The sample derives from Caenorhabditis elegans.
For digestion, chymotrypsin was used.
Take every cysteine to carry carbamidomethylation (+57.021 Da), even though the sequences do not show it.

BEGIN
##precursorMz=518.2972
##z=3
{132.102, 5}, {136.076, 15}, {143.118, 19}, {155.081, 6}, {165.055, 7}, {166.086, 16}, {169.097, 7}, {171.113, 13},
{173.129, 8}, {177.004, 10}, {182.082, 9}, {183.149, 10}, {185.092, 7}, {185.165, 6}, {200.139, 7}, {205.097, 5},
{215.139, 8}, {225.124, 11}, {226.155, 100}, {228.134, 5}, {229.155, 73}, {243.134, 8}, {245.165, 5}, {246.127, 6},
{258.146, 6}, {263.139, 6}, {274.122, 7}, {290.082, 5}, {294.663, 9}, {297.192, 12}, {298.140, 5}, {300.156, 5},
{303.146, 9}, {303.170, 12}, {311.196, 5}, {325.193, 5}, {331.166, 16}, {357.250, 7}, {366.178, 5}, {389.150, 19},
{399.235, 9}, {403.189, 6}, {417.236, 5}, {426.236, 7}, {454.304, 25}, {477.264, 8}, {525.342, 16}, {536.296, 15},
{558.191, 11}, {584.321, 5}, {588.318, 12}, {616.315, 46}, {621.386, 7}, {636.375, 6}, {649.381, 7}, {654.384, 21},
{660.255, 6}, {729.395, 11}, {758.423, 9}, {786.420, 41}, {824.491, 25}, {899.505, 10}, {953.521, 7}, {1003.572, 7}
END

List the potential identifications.
1. KVECVIGIEAPKPL | 0.99

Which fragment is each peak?
ion	m/z
y2	229.155
b5	616.315
b7	786.420
y4	454.304
y8	824.491
y6	654.384
internal-VEC	389.150
y5	525.342
internal-APK	297.192
a5	588.318
b6	729.395
b8	899.505
a7	758.423
internal-EAPK	426.236
y3	357.250
y6-H2O	636.375
internal-EAP	298.140
internal-GIE	300.156
y1	132.102

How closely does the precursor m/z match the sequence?
From the calculated m/z, 518.2971, an error of +0.2 ppm follows.

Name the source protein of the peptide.
Ribosome biogenesis protein WDR12 homolog (wdr-12, P91343), residues 100 to 113.

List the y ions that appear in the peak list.
y1, y2, y3, y4, y5, y6 and y8.